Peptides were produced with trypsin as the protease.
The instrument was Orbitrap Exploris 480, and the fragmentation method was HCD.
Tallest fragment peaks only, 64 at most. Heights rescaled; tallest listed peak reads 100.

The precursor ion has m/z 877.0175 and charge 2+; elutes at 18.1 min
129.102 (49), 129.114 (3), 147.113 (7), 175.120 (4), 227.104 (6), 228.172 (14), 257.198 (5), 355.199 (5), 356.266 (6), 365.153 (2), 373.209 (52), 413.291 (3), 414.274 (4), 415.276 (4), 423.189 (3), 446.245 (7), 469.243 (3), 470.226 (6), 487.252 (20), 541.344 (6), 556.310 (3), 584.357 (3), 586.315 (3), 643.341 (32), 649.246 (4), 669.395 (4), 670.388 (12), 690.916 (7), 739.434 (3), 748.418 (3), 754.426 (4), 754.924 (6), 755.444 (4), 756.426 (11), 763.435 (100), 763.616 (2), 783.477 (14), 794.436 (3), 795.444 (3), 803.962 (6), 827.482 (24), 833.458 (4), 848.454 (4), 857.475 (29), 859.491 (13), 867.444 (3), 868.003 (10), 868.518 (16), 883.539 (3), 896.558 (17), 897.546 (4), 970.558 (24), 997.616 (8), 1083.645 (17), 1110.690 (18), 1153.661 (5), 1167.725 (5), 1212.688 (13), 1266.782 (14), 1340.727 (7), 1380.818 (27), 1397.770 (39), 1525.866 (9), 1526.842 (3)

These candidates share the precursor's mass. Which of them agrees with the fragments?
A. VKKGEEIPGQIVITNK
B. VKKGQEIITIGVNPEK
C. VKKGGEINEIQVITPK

Candidate B.

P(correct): 0.99
Matched peaks:
| m/z | ion |
|---|---|
| 129.10 | y1-H2O |
| 147.11 | y1 |
| 227.10 | internal PE |
| 228.17 | b2 |
| 257.20 | internal KK |
| 355.20 | y3-H2O |
| 356.27 | b3 |
| 373.21 | y3 |
| 413.29 | b4 |
| 469.24 | y4-H2O |
| 470.23 | y4-NH3 |
| 487.25 | y4 |
| 541.34 | b5 |
| 584.36 | b11++ |
| 586.32 | y5 |
| 643.34 | y6 |
| 670.39 | b6 |
| 690.92 | b13++ |
| 739.43 | b14++ |
| 754.43 | y14-H2O++ |
| 754.92 | y14-NH3++ |
| 756.43 | y7 |
| 763.44 | y14++ |
| 783.48 | b7 |
| 795.44 | b15-NH3++ |
| 803.96 | b15++ |
| 827.48 | y15++ |
| 857.48 | y8 |
| 868.00 | precursor-H2O++ |
| 896.56 | b8 |
| 970.56 | y9 |
| 997.62 | b9 |
| 1083.65 | y10 |
| 1110.69 | b10 |
| 1167.73 | b11 |
| 1212.69 | y11 |
| 1266.78 | b12 |
| 1340.73 | y12 |
| 1380.82 | b13 |
| 1397.77 | y13 |
| 1525.87 | y14 |